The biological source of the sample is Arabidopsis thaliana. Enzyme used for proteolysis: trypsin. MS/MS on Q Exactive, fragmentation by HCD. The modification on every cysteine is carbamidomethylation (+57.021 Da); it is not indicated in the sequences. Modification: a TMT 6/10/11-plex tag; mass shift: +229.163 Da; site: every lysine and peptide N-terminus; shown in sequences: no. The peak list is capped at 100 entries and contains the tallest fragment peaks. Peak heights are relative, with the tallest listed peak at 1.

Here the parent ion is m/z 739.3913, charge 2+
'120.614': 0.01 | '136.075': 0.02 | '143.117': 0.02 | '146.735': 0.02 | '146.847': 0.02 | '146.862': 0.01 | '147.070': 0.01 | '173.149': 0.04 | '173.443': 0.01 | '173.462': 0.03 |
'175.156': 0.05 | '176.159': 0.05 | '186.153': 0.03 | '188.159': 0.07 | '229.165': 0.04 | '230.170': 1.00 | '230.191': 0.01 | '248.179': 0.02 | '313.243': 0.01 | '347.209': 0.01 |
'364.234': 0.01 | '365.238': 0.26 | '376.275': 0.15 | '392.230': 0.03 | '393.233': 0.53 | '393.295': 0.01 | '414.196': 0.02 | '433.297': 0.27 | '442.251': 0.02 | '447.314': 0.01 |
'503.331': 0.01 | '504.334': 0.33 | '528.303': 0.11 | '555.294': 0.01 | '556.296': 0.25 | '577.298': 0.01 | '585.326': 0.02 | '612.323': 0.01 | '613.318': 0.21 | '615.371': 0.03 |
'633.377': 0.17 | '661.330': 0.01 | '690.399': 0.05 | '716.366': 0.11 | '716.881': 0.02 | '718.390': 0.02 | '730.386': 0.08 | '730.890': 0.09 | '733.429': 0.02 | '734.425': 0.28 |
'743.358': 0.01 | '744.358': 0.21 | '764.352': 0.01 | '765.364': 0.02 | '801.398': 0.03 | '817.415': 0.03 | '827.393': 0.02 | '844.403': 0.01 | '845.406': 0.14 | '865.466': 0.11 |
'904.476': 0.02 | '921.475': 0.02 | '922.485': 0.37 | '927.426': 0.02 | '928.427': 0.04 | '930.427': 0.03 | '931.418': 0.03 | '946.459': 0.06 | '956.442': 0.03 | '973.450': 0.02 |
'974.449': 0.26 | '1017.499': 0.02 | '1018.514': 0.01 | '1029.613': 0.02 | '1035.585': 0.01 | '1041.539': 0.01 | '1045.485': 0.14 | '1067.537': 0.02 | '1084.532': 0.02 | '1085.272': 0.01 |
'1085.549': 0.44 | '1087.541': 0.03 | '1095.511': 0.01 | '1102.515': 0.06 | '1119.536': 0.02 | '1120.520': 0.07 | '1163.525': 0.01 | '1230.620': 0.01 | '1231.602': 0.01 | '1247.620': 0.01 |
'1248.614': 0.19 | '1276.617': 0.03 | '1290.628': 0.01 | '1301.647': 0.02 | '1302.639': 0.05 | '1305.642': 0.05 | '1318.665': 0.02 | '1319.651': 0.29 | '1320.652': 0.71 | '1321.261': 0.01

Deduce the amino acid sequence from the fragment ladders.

Precursor neutral mass is 1476.768 Da (m/z 739.3913, charge state 2+).

y series, read from the C-terminus, beginning at water plus a proton (19.018):
y1 376.275: +357.257 = K(+229.16)
y2 433.297: +57.022 = G
y3 504.334: +71.037 = A
y4 633.377: +129.043 = E
y5 734.425: +101.048 = T
y6 865.466: +131.041 = M
y7 922.485: +57.019 = G
y8 1085.549: +163.064 = Y
Last y ion to MH+: 392.23 = Y with the terminal +229.16

b series, read from the N-terminus, beginning at a proton (1.007):
b1 393.233: +392.226 = Y with the terminal +229.16
b2 556.296: +163.063 = Y
b3 613.318: +57.022 = G
b4 744.358: +131.040 = M
b5 845.406: +101.048 = T
b6 974.449: +129.043 = E
b7 1045.485: +71.036 = A
b8 1102.515: +57.030 = G
Delta (MH+ - H2O - last b): 357.25 = K(+229.16)

The spectrum matches YYGMTEAGK, whose calculated mass is 1476.769 Da.

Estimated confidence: 0.99
Matched peaks:
136.075	imm Y
230.170	whole tag
365.238	a_1
376.275	y_1
393.233	b_1
433.297	y_2
504.334	y_3
528.303	a_2
556.296	b_2
585.326	a_3
613.318	b_3
615.371	y_4-H2O
633.377	y_4
716.366	a_4
730.386	parent-H2O^2+
730.890	parent-H2O^2+ M+1
734.425	y_5
744.358	b_4
817.415	a_5
827.393	b_5-H2O
845.406	b_5
865.466	y_6
904.476	y_7-H2O
922.485	y_7
946.459	a_6
956.442	b_6-H2O
974.449	b_6
1045.485	b_7
1067.537	y_8-H2O
1085.549	y_8
1102.515	b_8